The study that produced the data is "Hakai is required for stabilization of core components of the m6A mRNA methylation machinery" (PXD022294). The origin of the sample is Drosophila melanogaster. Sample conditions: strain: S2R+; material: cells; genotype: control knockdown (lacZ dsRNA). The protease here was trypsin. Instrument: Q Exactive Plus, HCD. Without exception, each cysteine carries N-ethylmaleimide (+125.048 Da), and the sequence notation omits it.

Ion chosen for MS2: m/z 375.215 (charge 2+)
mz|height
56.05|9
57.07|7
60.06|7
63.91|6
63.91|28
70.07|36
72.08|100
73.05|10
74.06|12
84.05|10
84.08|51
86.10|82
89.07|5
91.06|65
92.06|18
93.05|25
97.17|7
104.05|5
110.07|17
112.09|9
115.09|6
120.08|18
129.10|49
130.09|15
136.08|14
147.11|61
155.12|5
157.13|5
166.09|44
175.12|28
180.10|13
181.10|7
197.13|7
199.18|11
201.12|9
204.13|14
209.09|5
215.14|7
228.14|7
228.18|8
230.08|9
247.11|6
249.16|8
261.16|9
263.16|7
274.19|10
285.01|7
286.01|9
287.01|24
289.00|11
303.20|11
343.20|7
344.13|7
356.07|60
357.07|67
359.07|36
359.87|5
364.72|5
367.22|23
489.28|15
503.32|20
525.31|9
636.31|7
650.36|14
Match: VM(+15.99)TVVGK, probability 0.99
Modified residues: oxidation on M2; Source protein: Replication factor C subunit 1 (Gnf1, P35600); Protein positions: 267-273; Taxon: Drosophila melanogaster; Measured neutral mass: 748.415 Da
Explained peaks: 72.08 -> Imm-V | 147.11 -> y1+ | 84.08 -> Imm-K-NH3 | 129.10 -> y1-H2O+ | 503.32 -> y5+ | 130.09 -> y1-NH3+ | 650.36 -> y6+ | 204.13 -> y2+ | 74.06 -> Imm-T | 303.20 -> y3+ | 247.11 -> b2+ | 104.05 -> Imm-M